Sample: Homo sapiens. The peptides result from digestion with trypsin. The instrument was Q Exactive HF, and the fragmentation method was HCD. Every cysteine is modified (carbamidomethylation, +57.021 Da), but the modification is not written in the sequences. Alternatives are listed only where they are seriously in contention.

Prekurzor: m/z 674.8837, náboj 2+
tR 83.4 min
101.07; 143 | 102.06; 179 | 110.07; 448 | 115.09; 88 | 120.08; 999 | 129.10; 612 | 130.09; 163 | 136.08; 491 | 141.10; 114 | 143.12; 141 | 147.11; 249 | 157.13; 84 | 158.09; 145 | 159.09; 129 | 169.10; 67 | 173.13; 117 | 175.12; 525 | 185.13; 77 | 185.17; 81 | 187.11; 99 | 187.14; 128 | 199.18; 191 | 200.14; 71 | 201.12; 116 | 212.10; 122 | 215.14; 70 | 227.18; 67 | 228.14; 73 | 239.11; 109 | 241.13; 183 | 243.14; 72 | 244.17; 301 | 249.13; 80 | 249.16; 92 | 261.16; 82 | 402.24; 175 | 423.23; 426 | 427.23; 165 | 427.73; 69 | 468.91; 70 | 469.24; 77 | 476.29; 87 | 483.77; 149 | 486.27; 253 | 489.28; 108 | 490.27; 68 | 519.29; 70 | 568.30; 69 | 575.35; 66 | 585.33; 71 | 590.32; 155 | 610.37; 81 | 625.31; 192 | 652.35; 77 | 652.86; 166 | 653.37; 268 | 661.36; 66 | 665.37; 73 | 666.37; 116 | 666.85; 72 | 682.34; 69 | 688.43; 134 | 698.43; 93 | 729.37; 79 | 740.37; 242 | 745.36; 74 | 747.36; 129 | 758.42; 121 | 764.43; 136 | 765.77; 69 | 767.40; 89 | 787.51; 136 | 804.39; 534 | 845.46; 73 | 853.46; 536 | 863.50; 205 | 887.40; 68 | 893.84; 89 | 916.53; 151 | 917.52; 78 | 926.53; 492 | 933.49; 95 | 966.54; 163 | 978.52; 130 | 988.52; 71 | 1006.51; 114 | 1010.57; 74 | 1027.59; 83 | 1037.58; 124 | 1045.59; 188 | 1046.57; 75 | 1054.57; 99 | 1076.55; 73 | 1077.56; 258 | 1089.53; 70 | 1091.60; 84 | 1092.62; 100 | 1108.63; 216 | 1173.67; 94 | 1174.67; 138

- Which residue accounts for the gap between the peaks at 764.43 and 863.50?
  A gap of 99.07 fits valine (V), residue mass 99.07.

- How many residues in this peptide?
  It has 11 residues.

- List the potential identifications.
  {"TRIDVLLDTFR": 0.99}

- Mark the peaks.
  {"immonium F": 120.08, "y1-NH3": 158.09, "y1": 175.12, "b2-NH3": 241.13, "y3": 423.23, "b4-NH3": 469.24, "b4": 486.27, "b5": 585.33, "p-NH3(2+)": 666.37, "b6": 698.43, "y6": 764.43, "y7": 863.50, "b8": 926.53, "y8": 978.52, "b9-NH3": 1010.57, "b9": 1027.59, "y9": 1091.60, "b10": 1174.67}

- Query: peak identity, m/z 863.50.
  You are looking at y7 at m/z 863.50, which corresponds to the last 7 residues (VLLDTFR), charge 1+.

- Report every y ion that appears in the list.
  y1, y3, y6, y7, y8 and y9.

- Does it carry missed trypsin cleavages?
  1, namely after R2.

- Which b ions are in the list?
  b4, b5, b6, b8, b9 and b10.